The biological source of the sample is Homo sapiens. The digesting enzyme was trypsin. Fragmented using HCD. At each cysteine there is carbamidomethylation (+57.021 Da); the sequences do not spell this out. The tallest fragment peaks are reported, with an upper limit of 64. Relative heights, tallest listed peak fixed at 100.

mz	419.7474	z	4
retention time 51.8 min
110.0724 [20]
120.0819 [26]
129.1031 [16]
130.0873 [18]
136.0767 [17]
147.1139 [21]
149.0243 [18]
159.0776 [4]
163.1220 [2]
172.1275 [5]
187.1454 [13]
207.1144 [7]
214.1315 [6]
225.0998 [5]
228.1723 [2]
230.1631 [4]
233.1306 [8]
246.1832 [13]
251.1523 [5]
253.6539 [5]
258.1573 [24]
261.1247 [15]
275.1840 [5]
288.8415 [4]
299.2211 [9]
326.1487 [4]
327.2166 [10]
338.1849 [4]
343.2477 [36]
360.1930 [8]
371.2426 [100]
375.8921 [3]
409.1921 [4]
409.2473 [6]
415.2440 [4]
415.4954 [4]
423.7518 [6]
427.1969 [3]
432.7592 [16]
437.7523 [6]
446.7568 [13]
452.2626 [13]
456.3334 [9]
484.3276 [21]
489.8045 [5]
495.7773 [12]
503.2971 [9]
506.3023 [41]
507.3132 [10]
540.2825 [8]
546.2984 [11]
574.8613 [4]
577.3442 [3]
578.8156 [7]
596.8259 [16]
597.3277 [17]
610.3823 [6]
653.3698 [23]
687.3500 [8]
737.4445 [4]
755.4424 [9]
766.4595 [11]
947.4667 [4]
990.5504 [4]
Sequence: RTILTTSHLFPYVK [confident, 99%]
Chemical formula: C79H126N20O20
Theoretical neutral mass: 1674.9457 Da
Precursor mass error: +8.8 ppm
Cleavages seen: 12 of 13
Source protein: Dedicator of cytokinesis protein 10 (DOCK10, Q96BY6)
Position in protein: 2000-2013
Order not fixed by the main ion series: R1-T2
What each peak is:
110.0724 immonium H
120.0819 immonium F
129.1031 y1-H2O
130.0873 y1-NH3
136.0767 immonium Y
147.1139 y1
225.0998 internal SH
228.1723 y2-H2O
230.1631 a2
233.1306 internal PY-CO
246.1832 y2
251.1523 internal HL
253.6539 y4²⁺
258.1573 b2
261.1247 internal PY
326.1487 internal TSH
338.1849 internal SHL
343.2477 a3
360.1930 internal PYV
371.2426 b3
409.2473 y3
415.2440 parent-H2O⁴⁺
415.4954 parent-H2O⁴⁺ iso1
427.1969 internal TTSH
446.7568 b8-H2O²⁺
452.2626 y7²⁺
456.3334 a4
484.3276 b4
495.7773 y8²⁺
503.2971 b9-H2O²⁺
506.3023 y4
546.2984 y9²⁺
596.8259 y10²⁺
597.3277 y10²⁺ iso1
653.3698 y5
755.4424 b7-H2O
766.4595 y6
990.5504 y8